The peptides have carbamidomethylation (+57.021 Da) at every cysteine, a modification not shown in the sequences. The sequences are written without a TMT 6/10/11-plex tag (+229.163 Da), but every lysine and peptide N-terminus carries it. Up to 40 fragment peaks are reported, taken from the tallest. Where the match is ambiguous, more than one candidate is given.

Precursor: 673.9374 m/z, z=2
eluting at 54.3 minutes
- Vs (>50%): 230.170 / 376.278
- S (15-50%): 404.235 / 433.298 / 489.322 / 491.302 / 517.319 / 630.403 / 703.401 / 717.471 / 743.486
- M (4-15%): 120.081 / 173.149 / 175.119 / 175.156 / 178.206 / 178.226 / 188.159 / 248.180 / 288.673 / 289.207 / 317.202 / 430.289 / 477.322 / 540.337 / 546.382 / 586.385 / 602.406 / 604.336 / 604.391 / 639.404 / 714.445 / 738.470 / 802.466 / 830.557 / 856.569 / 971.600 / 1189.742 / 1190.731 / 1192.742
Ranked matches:
#1 SSILLIDK 0.99
Mods: only the fixed ones; Calculated mass: 1345.8586 Da; Precursor mass error: +1.2 ppm; Intensity explained: 64%; Bonds covered: 7 of 7; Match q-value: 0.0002; Protein match: Synaptopodin (Synpo, Q8CC35); Location: 384-391; Measured neutral mass: 1345.860 Da; Order taken from the database: none
Peak identities: 230.170 is cleaved tag, 289.207 is a1, 317.202 is b1, 376.278 is y1, 404.235 is b2, 489.322 is a3, 491.302 is y2, 517.319 is b3, 602.406 is a4, 604.391 is y3, 630.403 is b4, 717.471 is y4, 743.486 is b5, 830.557 is y5, 856.569 is b6, 971.600 is b7

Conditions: Organism(s): Mus musculus. The sample: run type: fraction series; material: soleus muscle. The proteins were cleaved with trypsin. MS2 spectra: HCD, acquired on LTQ Orbitrap Elite.